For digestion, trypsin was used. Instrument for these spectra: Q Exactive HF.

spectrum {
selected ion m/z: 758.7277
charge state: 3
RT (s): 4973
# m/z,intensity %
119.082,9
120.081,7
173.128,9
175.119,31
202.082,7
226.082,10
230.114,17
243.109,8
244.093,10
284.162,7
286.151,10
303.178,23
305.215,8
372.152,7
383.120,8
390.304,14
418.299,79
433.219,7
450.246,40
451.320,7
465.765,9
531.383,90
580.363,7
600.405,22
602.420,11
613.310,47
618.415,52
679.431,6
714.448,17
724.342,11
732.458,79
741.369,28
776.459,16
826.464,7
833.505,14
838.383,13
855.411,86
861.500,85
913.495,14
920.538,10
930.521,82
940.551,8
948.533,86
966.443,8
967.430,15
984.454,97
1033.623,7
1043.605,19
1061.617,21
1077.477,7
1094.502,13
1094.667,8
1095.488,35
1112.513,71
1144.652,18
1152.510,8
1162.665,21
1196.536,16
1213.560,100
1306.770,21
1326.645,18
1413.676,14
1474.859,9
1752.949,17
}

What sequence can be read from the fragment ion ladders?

The 3+ precursor ion, m/z 758.7277, has neutral mass 2273.161 Da.

Series: y; read from: C-terminus; start: water plus a proton (19.018):
y1 175.119: +156.101 = R
y2 303.178: +128.059 = Q
y3 450.246: +147.068 = F
y4 613.310: +163.064 = Y
y5 741.369: +128.059 = Q
y6 855.411: +114.042 = N
y7 984.454: +129.043 = E
y8 1112.513: +128.059 = Q
y9 1213.560: +101.047 = T
y10 1326.645: +113.085 = L/I
y11 1413.676: +87.031 = S
The last y ion falls 860.49 short of MH+, which corresponds to residues left unassigned

Take a proton (1.007) as the start and read the b series from the N-terminus:
b1 418.299: +417.292 = L/I with the terminal +304.21
b2 531.383: +113.084 = L/I
b3 618.415: +87.032 = S
b4 732.458: +114.043 = N
b5 861.500: +129.042 = E
b6 948.533: +87.033 = S
b7 1061.617: +113.084 = L/I
b8 1162.665: +101.048 = T

The peptide [TMTpro]-ILSNESLTQENQYFQR is the match, with a theoretical mass of 2273.161 Da. Caveat: nothing in these steps tells L from I.

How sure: 99%
Peak identities:
  120.081 imm F
  175.119 y1
  202.082 int(SN)
  226.082 int(NE-H2O)
  230.114 int(TQ)
  243.109 int(NQ)
  244.093 int(NE)
  286.151 y2-NH3
  303.178 y2
  305.215 whole tag
  372.152 int(QEN)
  390.304 a1
  418.299 b1
  433.219 y3-NH3
  450.246 y3
  531.383 b2
  600.405 b3-H2O
  613.310 y4
  618.415 b3
  714.448 b4-H2O
  724.342 y5-NH3
  732.458 b4
  741.369 y5
  833.505 a5
  838.383 y6-NH3
  855.411 y6
  861.500 b5
  920.538 a6
  930.521 b6-H2O
  948.533 b6
  966.443 y7-H2O
  967.430 y7-NH3
  984.454 y7
  1033.623 a7
  1043.605 b7-H2O
  1061.617 b7
  1094.502 y8-H2O
  1095.488 y8-NH3
  1112.513 y8
  1144.652 b8-H2O
  1162.665 b8
  1196.536 y9-NH3
  1213.560 y9
  1326.645 y10
  1413.676 y11